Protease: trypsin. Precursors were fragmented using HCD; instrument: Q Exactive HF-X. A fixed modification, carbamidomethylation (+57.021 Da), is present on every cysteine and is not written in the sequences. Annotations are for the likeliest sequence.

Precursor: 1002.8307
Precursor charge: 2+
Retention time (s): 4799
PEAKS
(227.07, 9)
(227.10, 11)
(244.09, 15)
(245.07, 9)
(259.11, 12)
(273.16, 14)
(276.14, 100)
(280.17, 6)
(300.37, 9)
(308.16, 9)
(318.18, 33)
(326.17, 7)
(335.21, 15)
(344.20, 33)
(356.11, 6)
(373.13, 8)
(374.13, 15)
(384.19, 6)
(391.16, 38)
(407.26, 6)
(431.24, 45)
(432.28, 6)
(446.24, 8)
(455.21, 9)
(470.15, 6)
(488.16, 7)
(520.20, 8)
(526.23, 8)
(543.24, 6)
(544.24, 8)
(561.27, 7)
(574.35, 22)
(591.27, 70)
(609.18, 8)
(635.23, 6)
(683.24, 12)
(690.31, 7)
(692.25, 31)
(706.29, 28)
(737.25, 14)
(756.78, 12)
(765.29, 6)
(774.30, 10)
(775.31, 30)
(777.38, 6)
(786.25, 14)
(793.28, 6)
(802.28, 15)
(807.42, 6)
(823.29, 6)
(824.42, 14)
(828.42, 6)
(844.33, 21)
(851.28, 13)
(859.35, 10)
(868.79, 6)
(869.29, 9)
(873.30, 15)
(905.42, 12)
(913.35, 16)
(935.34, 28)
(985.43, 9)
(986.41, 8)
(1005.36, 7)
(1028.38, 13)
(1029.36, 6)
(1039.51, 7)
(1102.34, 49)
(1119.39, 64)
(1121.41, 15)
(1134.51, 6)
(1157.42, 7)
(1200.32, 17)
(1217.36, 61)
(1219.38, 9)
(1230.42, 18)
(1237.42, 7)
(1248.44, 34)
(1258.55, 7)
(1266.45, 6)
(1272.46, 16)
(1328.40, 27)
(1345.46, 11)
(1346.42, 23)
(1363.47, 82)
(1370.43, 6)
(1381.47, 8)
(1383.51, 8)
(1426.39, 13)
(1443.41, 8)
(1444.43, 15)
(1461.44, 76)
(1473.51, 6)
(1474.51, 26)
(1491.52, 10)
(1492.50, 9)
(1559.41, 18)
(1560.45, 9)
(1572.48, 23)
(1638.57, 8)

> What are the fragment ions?
1461.44	y11-H3PO4
591.27	y4
1217.36	y9-H3PO4
1102.34	y8-H3PO4
431.24	y3
391.16	int. FQD
344.20	y2
318.18	b3
775.31	y6-H3PO4
706.29	y5
935.34	y7-H3PO4
1346.42	y10-H3PO4
1559.41	y11
1200.32	y8
873.30	y6
1426.39	y10-H2O
869.29	y13-H3PO4(2+) iso1
446.24	b4
544.24	b5-NH3
373.13	int. QDE
609.18	y9-H3PO4(2+)
520.20	int. FQDE
561.27	b5
488.16	int. QDED
690.31	b6
868.79	y13-H3PO4(2+)

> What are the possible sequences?
GLFQDEDS(ph)CS(ph)DCSYR(+6), 99%

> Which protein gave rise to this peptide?
SHC SH2 domain-binding protein 1 (SHCBP1, Q8NEM2), residues 35 to 49.